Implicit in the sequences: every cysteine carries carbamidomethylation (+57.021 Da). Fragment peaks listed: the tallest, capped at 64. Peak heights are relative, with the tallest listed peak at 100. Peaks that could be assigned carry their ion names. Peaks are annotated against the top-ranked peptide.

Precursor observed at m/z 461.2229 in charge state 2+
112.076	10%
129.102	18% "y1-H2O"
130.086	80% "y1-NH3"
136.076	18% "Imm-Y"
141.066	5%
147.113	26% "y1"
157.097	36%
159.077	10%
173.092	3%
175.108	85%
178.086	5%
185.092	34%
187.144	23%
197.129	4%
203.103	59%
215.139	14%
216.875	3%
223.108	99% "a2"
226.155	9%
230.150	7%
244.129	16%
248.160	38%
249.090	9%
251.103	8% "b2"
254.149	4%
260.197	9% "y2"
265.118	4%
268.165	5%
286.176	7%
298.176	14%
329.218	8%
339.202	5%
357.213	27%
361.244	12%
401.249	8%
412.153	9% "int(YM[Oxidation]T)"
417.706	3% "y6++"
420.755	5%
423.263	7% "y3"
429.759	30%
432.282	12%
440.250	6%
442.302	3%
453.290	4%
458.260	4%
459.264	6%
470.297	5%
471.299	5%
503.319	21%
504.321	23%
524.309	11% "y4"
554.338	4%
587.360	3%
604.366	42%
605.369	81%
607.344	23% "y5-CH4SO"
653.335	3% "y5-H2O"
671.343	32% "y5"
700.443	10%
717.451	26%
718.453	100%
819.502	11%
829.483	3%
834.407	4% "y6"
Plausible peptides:
#1 SYM[Oxidation]TYLK [99%]
Mods: oxidation on M3
Formula: C42H64N8O13S
Calculated monoisotopic mass: 920.4314 Da
Organism: Phaffia rhodozyma
Neutral mass: 920.431 Da
Residues whose order the peaks leave open: none

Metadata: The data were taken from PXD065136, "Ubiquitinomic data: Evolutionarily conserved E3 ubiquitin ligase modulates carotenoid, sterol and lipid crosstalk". Species sampled: Phaffia rhodozyma. Sample conditions: strain: CBS 6938; genotype: wild type; material: cells; time: 12 h culture; extract: K-ε-GG ubiquitin remnant peptide enrichment. The protein sample was treated with trypsin for digestion. Precursors were fragmented using HCD; instrument: Q Exactive HF-X.